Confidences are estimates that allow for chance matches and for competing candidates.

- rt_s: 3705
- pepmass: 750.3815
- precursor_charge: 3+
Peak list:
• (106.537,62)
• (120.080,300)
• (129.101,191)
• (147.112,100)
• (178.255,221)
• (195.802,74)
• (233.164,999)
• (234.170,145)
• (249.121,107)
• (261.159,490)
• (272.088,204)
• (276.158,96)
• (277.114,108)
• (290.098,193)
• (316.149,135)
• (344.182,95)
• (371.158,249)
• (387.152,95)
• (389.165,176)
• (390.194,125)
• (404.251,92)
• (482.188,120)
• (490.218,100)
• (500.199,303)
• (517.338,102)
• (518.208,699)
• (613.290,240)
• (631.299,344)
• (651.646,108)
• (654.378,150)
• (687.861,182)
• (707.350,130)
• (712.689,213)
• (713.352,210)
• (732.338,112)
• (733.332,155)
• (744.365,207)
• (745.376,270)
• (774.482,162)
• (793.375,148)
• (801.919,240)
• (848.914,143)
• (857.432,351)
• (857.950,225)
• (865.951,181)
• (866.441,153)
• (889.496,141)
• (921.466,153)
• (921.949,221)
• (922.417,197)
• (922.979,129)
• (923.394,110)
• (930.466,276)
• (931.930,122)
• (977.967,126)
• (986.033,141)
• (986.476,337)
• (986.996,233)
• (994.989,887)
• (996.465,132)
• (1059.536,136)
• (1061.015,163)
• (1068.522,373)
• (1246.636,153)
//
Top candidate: unassigned

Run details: The sample: organism: Saccharomyces cerevisiae. The digesting enzyme was trypsin. Precursor fragmentation: HCD.